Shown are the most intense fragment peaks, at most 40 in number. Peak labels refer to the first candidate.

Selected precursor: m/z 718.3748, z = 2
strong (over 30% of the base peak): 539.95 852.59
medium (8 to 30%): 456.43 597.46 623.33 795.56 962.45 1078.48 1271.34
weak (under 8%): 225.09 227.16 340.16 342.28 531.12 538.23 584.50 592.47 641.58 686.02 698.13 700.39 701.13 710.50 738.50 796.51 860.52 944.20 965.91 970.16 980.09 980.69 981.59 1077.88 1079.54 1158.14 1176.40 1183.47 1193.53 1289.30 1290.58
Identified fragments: 456.43: y4 | 795.56: y7 | 852.59: y8 | 1078.48: y10 | 539.95: y10++ | 1193.53: y11 | 597.46: y11++ | 641.58: b6 | 738.50: b7 | 980.69: b9 | 342.28: y3-NH3 | 225.09: b2-H2O | 340.16: b3-H2O | 623.33: b6-H2O | 962.45: b9-H2O | 796.51: y7 13C | 1079.54: y10 13C
Top candidate: ELDPEGPNQPVIK, probability 0.99
Mods: none
Elemental formula: C63H102N16O22
Monoisotopic mass: 1434.7355 Da
Precursor mass error: -0.3 ppm
Explained intensity: 77%
Bonds covered: 6 of 12
Measured neutral mass: 1434.735 Da
Residues the ladder does not order: E1-L2, P4-E5, N8-Q9, P10-K13

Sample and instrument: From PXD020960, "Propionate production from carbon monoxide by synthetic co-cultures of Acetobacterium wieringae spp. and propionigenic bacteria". Species listed for the study: Acetobacterium wieringae and Anaerotignum neopropionicum DSM 3847. Conditions of this sample: strain: Acetobacterium wieringae strain JM + Anaerotignum neopropionicum DSM 3847; material: cell pellet; treatment: carbon monoxide with 20 mM acetate; medium: basal medium with 1 mM formate, 0.1 g/L yeast extract, 20 mM acetate, CO/N2/CO2 (50:30:20) headspace; time: day 15; extract: SDS lysate, in-gel trypsin digest; fraction: gel slice 1. Cleavage enzyme: trypsin. Data were collected with CID fragmentation on LTQ Orbitrap. Low-resolution MS/MS; allow 0.5 m/z on fragment masses.